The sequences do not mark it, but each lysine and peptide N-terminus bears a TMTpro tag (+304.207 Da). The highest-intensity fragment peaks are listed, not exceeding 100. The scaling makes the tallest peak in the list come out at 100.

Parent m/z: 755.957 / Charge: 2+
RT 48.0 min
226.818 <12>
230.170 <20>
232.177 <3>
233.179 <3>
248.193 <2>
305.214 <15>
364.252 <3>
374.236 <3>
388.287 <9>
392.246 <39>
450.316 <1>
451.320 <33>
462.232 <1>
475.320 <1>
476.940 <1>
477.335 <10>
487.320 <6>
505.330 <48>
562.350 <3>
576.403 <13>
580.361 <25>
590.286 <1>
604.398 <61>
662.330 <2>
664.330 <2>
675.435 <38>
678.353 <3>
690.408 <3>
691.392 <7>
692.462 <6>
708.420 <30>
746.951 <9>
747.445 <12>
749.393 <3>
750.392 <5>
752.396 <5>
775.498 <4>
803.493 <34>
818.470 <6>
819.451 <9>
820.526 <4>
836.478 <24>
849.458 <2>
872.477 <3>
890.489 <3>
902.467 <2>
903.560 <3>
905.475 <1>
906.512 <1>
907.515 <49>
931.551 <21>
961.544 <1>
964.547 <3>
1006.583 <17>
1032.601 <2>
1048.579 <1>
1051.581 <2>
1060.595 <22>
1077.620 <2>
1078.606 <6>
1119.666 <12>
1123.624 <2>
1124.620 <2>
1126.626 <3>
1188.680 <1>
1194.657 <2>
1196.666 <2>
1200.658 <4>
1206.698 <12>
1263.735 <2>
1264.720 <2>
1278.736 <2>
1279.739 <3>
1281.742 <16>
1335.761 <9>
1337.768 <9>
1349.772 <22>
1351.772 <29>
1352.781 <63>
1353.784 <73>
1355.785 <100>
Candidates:
1) SLVAQQEK, confident, 99%
Modifications: only the fixed ones | Elemental formula: C54[13C]14H117N13[15N]4O20 | Monoisotopic mass: 1509.9012 Da | Bond coverage: 7 of 7 | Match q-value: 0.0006
Marked peaks: y1 at 451.320; y2 at 580.361; y3 at 708.420; y4 at 836.478; y5 at 907.515; y6 at 1006.583; y7 at 1119.666; b1 at 392.246; b2 at 505.330; b3 at 604.398; b4 at 675.435; b5 at 803.493; b6 at 931.551; b7 at 1060.595; y2-H2O at 562.350; y3-H2O at 690.408; y3-NH3 at 691.392; y4-H2O at 818.470; y4-NH3 at 819.451; y5-NH3 at 890.489; b2-H2O at 487.320; a1 at 364.252; a2 at 477.335; a3 at 576.403; a5 at 775.498; a6 at 903.560; a7 at 1032.601; precursor-H2O(2+) at 746.951; precursor-NH3(2+) at 747.445; cleaved tag at 305.214

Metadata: For digestion, trypsin was used. Analysis was carried out on Orbitrap Fusion Lumos.